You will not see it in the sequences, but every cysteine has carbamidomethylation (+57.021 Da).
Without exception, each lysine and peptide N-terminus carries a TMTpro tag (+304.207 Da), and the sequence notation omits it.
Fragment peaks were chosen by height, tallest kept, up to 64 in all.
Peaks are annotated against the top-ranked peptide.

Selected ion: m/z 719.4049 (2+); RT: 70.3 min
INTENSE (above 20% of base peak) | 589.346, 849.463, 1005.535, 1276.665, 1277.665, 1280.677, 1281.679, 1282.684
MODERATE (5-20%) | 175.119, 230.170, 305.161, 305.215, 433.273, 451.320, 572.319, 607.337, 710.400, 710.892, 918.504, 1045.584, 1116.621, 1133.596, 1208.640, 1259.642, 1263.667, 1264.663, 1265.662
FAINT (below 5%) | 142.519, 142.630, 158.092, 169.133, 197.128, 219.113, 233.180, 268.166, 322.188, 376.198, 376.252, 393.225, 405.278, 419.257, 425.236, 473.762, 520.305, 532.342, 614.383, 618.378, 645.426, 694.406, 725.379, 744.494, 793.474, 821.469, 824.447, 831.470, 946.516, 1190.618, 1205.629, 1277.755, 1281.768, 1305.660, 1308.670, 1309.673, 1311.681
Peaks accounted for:
175.119	y1
322.188	y2
393.225	y3
589.346	y5
831.470	y7
918.504	y8
1005.535	y9
433.273	b1
520.305	b2
607.337	b3
849.463	b5
946.516	b6
1045.584	b7
1116.621	b8
158.092	y1-NH3
305.161	y2-NH3
376.198	y3-NH3
572.319	y5-NH3
405.278	a1
821.469	a5
710.400	prec-H2O++
710.892	prec-NH3++
268.166	int PVA
305.215	intact tag
Proposed peptide: QSSLEPVAFR, probability 99%
Molecular formula: C58[13C]7H105N15[15N]2O19; Monoisotopic mass: 1436.7948 Da; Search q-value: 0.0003; Source protein: Coronin-7 (CORO7, P57737); Protein positions: 805-814; Precursor neutral mass: 1436.795 Da; Residues whose order the peaks leave open: L4-E5

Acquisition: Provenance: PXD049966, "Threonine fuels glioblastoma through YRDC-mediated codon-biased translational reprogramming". Biological source: Homo sapiens. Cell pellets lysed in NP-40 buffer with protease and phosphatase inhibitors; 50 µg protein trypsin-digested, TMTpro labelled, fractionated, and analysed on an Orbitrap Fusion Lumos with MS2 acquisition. The sample: strain: GSC456; material: glioblastoma stem cells; health: glioblastoma; fraction: 04. Proteins were proteolysed with trypsin. Setup: Orbitrap Fusion Lumos, HCD.